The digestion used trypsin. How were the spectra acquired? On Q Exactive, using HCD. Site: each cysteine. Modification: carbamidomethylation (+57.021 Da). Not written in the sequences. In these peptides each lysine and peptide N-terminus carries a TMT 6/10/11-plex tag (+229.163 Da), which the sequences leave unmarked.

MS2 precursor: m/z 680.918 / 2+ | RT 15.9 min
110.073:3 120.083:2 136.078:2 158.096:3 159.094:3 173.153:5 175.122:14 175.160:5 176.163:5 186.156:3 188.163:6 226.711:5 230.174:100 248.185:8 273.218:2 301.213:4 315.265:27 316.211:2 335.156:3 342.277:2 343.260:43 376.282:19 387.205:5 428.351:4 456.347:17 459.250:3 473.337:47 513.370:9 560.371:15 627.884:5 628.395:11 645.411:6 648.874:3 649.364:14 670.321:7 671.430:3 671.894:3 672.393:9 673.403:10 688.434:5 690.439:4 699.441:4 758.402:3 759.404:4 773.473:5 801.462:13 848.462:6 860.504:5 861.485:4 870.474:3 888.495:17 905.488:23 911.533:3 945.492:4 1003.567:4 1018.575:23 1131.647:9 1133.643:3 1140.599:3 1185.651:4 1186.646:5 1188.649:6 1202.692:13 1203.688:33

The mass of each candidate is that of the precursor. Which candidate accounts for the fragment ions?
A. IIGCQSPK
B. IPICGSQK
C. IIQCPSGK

The answer is IIGCQSPK, option A. Matched b and y ions by option: 13 for A, 3 for B and 5 for C.

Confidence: confident
Fragment matches: cleaved tag 230.174; y2 473.337; b1 343.260; a1 315.265; y6 905.488; y7 1018.575; y1 376.282; b2 456.347; b6 888.495; y3 560.371; b5 801.462; b4 673.403; b3 513.370; y5 848.462; a4 645.411; a6 860.504; y4 688.434; a5 773.473; a2 428.351